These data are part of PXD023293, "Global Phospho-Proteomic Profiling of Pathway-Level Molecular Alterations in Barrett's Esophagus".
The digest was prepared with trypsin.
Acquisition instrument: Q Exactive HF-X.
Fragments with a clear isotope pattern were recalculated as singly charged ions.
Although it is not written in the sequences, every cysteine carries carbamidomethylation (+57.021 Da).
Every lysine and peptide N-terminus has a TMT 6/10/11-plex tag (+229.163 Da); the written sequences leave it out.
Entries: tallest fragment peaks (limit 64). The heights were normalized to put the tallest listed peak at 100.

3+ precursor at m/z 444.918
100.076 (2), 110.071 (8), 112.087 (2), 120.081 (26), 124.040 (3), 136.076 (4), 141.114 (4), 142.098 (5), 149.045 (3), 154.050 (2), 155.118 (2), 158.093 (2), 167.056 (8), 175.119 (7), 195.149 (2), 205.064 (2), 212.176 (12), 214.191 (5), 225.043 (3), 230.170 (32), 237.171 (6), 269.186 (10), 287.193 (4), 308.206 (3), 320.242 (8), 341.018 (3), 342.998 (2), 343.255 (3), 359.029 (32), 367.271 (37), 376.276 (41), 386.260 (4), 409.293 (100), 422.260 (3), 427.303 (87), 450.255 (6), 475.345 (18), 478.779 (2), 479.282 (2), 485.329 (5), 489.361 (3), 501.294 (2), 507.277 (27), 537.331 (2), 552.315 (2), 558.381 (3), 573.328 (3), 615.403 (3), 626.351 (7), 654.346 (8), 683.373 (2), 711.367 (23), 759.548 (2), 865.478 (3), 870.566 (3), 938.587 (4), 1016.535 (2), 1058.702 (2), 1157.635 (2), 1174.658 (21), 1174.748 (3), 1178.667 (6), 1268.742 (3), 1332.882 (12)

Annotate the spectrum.
y1 +K = 376.276, y2 +V = 475.345, b1 +G = 287.193, b2 +Y = 450.255, b3 +G = 507.277, b4 +F = 654.346, b5 +G = 711.367, y3-CH4SO = 558.381, y4-CH4SO = 615.403, a2 = 422.260, a3 = 479.282, a4 = 626.351, a5 = 683.373, imm. F = 120.081, imm. Y = 136.076, intact tag = 230.170

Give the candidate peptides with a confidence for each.
GYGFGM(ox)VK
How sure: 99%

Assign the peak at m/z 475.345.
Peak at m/z 475.345, assigned y2: the last 2 residues (VK), charge 1+.

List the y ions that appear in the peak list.
y1 and y2.